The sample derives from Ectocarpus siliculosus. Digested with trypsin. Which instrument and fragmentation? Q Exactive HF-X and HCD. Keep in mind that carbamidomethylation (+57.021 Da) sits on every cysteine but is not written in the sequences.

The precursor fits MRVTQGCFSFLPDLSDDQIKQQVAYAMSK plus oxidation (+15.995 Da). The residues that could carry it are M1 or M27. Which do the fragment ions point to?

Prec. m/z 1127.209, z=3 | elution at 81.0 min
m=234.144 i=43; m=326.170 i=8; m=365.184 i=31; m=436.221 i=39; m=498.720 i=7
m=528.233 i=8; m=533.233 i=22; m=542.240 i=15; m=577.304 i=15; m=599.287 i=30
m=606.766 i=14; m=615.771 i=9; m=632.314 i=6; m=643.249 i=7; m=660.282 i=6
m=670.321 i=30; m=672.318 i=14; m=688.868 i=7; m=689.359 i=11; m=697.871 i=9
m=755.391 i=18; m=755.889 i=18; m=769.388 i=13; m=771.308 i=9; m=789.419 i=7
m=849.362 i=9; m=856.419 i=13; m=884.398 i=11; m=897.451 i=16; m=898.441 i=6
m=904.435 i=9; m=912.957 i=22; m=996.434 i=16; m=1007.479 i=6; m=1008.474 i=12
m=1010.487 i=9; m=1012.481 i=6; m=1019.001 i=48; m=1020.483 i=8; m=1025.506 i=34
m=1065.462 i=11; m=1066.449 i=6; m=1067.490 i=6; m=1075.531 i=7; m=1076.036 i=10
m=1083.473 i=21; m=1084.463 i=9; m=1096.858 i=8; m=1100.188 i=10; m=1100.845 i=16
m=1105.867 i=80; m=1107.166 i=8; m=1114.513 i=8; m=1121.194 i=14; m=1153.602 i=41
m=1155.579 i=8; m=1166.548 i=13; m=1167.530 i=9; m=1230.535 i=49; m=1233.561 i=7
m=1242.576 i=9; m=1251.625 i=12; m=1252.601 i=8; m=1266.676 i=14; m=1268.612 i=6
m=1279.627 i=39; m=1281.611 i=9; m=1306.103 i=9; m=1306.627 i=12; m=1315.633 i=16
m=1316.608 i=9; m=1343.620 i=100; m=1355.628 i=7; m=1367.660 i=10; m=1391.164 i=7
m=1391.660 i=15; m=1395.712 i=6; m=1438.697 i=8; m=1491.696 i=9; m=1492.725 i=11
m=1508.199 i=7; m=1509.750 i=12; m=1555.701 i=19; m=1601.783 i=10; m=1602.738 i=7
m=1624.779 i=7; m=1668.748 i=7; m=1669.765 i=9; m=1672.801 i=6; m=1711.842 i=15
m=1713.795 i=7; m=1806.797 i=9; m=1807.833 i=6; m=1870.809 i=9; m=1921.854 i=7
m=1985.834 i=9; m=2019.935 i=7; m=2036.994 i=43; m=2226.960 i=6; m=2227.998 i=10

M1 is the site: M(ox)RVTQGCFSFLPDLSDDQIKQQVAYAMSK. The site that agrees with y18^2+ at 1019.001, b10 at 1230.535 and b11 at 1343.620 is M1 and not M27.

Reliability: confident
Fragment annotation: b11 1343.62, precursor-CH4SO^3+ 1105.87, b10 1230.54, y18^2+ 1019.00, y18 2036.99, y2 234.14, y10 1153.60, y4 436.22, b11-CH4SO 1279.63, y9 1025.51, y3 365.18, y5 599.29, y6 670.32, y16^2+ 912.96, b9-H2O^2+ 533.23, b9 1083.47, b13 1555.70, y13^2+ M+1 755.89, y13^2+ 755.39, y8 897.45, b8 996.43, b24^2+ M+1 1391.66, b9^2+ 542.24, y15 1711.84, y10^2+ 577.30, b11^2+ 672.32, b10-H2O^2+ 606.77, y11 1266.68, precursor-H2O^3+ 1121.19, y15^2+ 856.42, y7 769.39, y9-NH3 1008.47, y13 1509.75, y12-NH3^2+ 689.36, y13-NH3 1492.73, b9-H2O 1065.46, y19^2+ M+1 1076.04, b7 849.36, b16 1870.81, y16-NH3^2+ 904.44, b22^2+ 1306.10, b10^2+ 615.77, b13-CH4SO 1491.70, y18-NH3^2+ 1010.49, b17 1985.83, y12^2+ 697.87, y25^2+ 1438.70, internal LPD 326.17, b26^2+ 1508.20, y12-H2O^2+ 688.87, y18-NH3 2019.94, y14 1624.78, y19^2+ 1075.53, b21-NH3^2+ 1233.56, b23^2+ 1355.63, b24^2+ 1391.16, b8^2+ 498.72, b5 632.31, y9-H2O 1007.48, b9-NH3 1066.45